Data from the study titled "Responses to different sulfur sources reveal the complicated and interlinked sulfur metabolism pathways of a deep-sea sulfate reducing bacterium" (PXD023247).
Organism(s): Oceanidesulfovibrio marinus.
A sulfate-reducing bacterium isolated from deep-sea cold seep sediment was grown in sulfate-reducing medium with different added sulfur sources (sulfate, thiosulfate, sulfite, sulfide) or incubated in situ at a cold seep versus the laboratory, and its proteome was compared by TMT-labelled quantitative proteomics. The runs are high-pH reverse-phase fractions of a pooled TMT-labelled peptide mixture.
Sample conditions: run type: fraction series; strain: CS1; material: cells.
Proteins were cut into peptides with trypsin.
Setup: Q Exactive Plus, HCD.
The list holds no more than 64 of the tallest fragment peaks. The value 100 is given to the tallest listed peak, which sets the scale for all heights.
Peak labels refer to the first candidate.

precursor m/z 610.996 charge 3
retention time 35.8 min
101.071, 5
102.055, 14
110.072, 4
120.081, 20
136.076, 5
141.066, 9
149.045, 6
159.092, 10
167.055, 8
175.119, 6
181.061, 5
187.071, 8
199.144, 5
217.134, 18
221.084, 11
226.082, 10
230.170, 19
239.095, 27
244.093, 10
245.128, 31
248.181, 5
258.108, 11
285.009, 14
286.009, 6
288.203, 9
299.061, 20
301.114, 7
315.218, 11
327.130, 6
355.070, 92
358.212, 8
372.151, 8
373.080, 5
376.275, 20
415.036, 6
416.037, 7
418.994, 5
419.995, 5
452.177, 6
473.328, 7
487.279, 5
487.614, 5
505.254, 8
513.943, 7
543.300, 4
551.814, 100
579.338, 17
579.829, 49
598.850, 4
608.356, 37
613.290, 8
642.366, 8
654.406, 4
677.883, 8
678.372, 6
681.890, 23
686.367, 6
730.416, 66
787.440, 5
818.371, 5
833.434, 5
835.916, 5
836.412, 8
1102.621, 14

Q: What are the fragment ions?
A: 101.071 -> a2, 102.055 -> imm E, 120.081 -> imm F, 230.170 -> whole tag, 258.108 -> b3, 301.114 -> int(GEN), 315.218 -> y3²⁺, 358.212 -> int(PFL), 372.151 -> b4, 376.275 -> y1, 452.177 -> b5-NH3, 473.328 -> y2, 543.300 -> y7-NH3²⁺, 551.814 -> y7²⁺, 608.356 -> y8²⁺, 681.890 -> y9²⁺, 730.416 -> y10²⁺, 787.440 -> y11²⁺, 1102.621 -> y7

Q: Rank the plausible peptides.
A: AGENPFLPFNDRPK(+229.16)
Confidence: 99%
Runners-up: none

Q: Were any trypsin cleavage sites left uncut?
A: No missed sites.